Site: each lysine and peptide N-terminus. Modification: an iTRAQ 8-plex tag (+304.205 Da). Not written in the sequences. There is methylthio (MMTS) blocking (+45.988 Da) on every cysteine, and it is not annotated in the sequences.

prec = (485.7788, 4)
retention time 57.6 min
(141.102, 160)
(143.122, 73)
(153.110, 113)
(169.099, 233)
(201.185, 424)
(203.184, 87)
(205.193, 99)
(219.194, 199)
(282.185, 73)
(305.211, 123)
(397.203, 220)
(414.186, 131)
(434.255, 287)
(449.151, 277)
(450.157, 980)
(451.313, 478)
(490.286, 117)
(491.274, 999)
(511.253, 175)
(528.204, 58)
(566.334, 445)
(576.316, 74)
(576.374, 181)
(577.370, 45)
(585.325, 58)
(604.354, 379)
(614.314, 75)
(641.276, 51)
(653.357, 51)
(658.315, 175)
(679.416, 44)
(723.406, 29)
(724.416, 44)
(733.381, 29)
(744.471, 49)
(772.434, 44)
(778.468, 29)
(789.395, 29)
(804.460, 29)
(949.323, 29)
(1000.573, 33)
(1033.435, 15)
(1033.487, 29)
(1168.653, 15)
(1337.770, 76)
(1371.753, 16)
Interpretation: EGIPALDNFLDK (prob. 0.99)
Explained intensity: 47% | Source protein: Elongation factor 2 (EEF2, P13639) | Position in protein: 846-857 | Precursor neutral mass: 1939.086 Da | Residues whose order the peaks leave open: P4-A5, L6-D7, N8-F9
Fragment annotation: {"b2+": 491.274, "y1+": 451.313, "y2+": 566.334, "b3+": 604.354, "b1+": 434.255, "int PALD": 397.203, "a3+": 576.374, "int PALDNF": 658.315, "whole tag": 305.211, "y7-NH3++": 576.316, "y3+": 679.416, "b5+": 772.434, "b7+": 1000.573, "y7+": 1168.653}

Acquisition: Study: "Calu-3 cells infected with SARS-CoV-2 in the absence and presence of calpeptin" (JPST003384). The sample analysed here came from Homo sapiens. Sample details: strain: Calu-3; material: cells. Digestion of the proteins employed trypsin. The measurements were made on TripleTOF 5600.